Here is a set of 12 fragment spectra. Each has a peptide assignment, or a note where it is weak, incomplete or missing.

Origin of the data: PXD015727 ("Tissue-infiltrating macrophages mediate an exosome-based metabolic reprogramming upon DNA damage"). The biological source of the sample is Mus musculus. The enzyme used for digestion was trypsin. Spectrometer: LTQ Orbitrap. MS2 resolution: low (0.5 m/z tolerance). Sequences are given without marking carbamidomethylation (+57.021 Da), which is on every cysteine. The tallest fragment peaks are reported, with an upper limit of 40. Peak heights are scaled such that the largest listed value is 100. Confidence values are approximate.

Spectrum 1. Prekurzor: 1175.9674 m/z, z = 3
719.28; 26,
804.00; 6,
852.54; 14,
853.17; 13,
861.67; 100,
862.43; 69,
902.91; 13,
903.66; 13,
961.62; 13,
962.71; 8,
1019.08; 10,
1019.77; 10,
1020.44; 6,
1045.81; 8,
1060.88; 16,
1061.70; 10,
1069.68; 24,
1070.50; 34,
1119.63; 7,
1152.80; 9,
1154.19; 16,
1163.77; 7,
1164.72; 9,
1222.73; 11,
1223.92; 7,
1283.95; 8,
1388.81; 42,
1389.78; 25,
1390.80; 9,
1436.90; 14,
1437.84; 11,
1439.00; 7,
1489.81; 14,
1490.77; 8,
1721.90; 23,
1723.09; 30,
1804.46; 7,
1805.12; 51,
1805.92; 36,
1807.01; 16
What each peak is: y9 961.62, y11 1119.63, y14 1388.81, y15 1489.81, y18 1805.12, y18++ 902.91, y21++ 1045.81, y23++ 1152.80, y25++ 1283.95, b10 1222.73, b12 1436.90, b12++ 719.28, b14++ 804.00, b15 1721.90, b15++ 861.67, b18++ 1019.08, b19++ 1069.68, b19-H2O++ 1060.88, y9 isotope 962.71, b10 isotope 1223.92, y14 isotope 1389.78, y15 isotope 1490.77, b15 isotope 1723.09
Best hit: KKRPIHLSFDVDGLDPAFTPATGTPVLGGLSYR (90%)

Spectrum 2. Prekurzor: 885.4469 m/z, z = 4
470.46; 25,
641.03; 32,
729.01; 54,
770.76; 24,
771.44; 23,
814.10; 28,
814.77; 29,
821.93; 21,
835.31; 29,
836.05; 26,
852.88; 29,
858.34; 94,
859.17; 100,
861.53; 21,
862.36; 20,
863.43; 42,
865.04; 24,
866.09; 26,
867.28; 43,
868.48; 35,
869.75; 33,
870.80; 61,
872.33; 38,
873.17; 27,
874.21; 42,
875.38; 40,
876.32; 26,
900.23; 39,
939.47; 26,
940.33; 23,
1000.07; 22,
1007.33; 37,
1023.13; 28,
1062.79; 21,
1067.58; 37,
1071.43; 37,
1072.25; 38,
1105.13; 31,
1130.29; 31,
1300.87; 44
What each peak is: y9 939.47, y9++ 470.46, y12++ 641.03, y14++ 770.76, y15++ 835.31, y16++ 900.23, y18++ 1007.33, y19++ 1071.43, b16++ 870.80, b18++ 1000.07, b20++ 1130.29, b23++ 1300.87, y19-H2O++ 1062.79
Best hit: LNIGDLQATKETIEDVEEM(+15.99)LNNLPGVTSVHSR (60%)

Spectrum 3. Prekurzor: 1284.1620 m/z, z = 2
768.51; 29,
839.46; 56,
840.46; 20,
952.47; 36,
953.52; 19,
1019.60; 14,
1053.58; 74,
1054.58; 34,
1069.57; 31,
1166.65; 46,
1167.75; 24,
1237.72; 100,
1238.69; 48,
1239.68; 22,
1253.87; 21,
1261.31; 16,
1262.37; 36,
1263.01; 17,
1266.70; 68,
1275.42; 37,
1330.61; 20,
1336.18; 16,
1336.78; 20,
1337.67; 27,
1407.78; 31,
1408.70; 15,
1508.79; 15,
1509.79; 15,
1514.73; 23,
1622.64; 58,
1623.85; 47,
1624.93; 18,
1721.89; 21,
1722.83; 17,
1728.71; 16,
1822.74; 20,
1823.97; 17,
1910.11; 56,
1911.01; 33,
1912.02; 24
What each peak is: y6 768.51, y7 839.46, y8 952.47, y9 1053.58, y10 1166.65, y11 1237.72, y12 1336.78, y13 1407.78, y14 1508.79, y16 1721.89, y18 1910.11, y19++ 1019.60, y20++ 1069.57, b13 1330.61, b15 1514.73, precursor-H2O++ 1275.42, y7 isotope 840.46, y8 isotope 953.52, y9 isotope 1054.58, y10 isotope 1167.75, y11 isotope 1238.69, y13 isotope 1408.70, y14 isotope 1509.79, y16 isotope 1722.83, y18 isotope 1911.01
Best hit: TAEEVKSTVNTAVALTLACFGTQR (99%)

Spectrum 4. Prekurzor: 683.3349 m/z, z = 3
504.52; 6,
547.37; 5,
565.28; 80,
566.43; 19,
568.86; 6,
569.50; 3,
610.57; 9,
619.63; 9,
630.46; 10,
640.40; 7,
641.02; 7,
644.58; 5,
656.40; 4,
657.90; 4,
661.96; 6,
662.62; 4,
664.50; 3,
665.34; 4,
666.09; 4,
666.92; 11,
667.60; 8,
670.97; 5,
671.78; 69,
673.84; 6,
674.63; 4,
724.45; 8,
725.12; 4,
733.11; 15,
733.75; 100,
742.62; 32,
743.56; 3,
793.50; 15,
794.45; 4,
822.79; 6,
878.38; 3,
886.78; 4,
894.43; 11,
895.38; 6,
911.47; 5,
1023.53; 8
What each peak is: y5 565.28, y7 793.50, y8 894.43, y9 1023.53, b12++ 742.62, y5-H2O 547.37, b10-H2O++ or b10-NH3++ 619.63, b12-H2O++ or b12-NH3++ 733.75, y5 isotope 566.43, y7 isotope 794.45, y8 isotope 895.38
Best hit: EFKKESFEETLDPFSSK (90%)

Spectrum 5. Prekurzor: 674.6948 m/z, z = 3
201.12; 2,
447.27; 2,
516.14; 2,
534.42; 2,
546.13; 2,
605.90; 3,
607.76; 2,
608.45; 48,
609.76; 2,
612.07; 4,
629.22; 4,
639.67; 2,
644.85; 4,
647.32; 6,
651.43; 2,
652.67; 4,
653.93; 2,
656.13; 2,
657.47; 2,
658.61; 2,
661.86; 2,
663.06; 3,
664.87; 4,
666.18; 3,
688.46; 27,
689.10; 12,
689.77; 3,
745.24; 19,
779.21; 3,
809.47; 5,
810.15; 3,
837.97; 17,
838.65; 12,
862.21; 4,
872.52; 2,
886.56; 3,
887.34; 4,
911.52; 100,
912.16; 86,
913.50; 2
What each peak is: y13++ 688.46, y14++ 745.24, y15++ 809.47, y16++ 837.97, y17++ 911.52, y17+++ 608.45, b2 201.12, b6 647.32, b14-H2O++ 657.47
Best hit: TVFGELPSGGGTVEKFQLR (90%)

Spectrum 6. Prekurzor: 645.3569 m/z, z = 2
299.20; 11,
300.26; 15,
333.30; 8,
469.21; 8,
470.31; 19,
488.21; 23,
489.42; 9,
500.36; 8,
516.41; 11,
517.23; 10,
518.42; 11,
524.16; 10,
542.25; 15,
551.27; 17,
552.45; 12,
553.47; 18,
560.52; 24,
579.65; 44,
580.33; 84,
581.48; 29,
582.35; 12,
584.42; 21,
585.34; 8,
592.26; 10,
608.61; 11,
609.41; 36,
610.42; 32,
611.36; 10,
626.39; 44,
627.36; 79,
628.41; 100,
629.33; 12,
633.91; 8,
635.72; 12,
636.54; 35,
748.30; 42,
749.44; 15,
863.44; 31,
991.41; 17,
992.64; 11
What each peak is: y8 748.30, y9 863.44, y10 991.41, y11++ 560.52, b3 299.20, b5 542.25, b5-H2O 524.16, precursor-H2O++ 636.54, y8 isotope 749.44
Best hit: AVKKDPSASATSK (90%)

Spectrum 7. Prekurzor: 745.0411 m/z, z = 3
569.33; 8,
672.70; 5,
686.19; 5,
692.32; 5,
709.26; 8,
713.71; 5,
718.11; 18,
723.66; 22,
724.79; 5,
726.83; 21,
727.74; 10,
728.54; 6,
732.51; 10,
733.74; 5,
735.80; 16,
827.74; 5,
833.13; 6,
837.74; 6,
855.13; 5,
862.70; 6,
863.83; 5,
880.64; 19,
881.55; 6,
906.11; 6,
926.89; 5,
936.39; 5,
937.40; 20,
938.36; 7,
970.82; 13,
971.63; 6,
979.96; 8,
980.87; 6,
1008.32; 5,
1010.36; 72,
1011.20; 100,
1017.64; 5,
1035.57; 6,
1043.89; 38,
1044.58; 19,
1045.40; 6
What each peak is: y5 569.33, y17++ 880.64, y18++ 937.40, y19++ 1010.36, b14++ 718.11, b20++ 1043.89
Best hit: NVFLSPM(+15.99)SISSALAMVFM(+15.99)GAK (30%); else NVFLSPMSISSALAM(+15.99)VFM(+15.99)GAK (20%); else NVFLSPM(+15.99)SISSALAM(+15.99)VFMGAK (10%)
The peaks do not settle the modification site.

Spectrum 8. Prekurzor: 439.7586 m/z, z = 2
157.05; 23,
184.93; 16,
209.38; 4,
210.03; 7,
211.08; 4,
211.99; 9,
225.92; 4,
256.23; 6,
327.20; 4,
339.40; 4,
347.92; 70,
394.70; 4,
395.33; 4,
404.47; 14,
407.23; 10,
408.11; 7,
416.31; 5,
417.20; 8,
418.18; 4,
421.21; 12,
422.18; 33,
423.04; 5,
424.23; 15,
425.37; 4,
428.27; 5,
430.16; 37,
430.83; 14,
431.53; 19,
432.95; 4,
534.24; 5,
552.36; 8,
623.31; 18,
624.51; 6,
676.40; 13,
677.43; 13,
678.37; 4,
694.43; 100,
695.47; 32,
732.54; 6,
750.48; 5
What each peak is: y3 424.23, y4 552.36, y5 623.31, y6 694.43, y6++ 347.92, y7++ 404.47, b3 256.23, b4 327.20, b7 732.54, y3-NH3 407.23, y6-H2O 676.40, y6-NH3 677.43, a2 157.05, precursor-H2O++ 430.83, y3 isotope 425.37, y5 isotope 624.51, y6-NH3 isotope 678.37, y6 isotope 695.47
Best hit: AIAAKYNK (99%)

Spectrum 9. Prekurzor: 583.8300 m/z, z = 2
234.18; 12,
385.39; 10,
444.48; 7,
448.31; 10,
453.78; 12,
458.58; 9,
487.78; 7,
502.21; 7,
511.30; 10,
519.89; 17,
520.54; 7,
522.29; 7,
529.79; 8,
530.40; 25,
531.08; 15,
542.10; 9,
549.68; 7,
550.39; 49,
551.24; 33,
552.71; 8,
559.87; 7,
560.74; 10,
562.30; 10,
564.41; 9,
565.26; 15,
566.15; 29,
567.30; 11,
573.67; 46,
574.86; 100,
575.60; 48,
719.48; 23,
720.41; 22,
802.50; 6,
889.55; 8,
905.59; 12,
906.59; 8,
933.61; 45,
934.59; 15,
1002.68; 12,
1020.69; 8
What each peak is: y2 234.18, y4 448.31, b6 719.48, b8 933.61, b9 1020.69, b7-H2O 802.50, b9-H2O 1002.68, a8 905.59, precursor-H2O++ 574.86, b8 isotope 934.59
Best hit: RFKGTETISK (90%)

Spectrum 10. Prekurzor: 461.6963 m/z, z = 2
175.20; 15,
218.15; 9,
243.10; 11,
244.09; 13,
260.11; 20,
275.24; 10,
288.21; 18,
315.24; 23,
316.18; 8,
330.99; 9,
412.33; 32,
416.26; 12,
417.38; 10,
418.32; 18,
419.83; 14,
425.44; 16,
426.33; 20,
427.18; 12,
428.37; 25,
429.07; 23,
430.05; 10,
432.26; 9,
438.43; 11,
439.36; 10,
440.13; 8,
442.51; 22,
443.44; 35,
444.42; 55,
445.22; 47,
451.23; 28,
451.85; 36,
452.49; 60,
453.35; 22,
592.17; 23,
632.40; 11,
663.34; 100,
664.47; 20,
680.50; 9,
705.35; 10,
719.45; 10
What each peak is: y1 175.20, y4 432.26, y5 592.17, y6 663.34, y7++ 412.33, b2 260.11, b3 330.99, precursor-H2O++ 452.49, y6 isotope 664.47
Best hit: VCACEAGR (99%)

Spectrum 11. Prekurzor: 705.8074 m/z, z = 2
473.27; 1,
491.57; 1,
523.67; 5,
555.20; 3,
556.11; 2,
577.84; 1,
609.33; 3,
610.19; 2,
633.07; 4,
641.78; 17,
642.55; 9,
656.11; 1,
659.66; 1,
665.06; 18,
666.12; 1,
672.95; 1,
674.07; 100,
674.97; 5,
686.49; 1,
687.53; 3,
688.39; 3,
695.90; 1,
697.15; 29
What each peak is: y11++ 641.78, precursor-H2O++ 697.15
Best hit: EGDRM(+15.99)M(+15.99)GEQVAR (90%)

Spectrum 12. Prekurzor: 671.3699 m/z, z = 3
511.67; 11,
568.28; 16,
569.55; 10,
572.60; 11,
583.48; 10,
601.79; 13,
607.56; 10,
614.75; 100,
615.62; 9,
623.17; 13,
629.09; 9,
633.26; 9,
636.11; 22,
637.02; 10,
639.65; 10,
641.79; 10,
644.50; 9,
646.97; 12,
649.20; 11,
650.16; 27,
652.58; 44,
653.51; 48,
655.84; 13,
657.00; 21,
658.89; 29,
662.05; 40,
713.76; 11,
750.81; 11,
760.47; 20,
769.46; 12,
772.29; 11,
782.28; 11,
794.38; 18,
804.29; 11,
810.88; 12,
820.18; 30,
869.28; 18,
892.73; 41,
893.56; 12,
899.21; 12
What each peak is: b10++ 614.75
Best hit: LLVCQVCIKLADINGPAK (60%)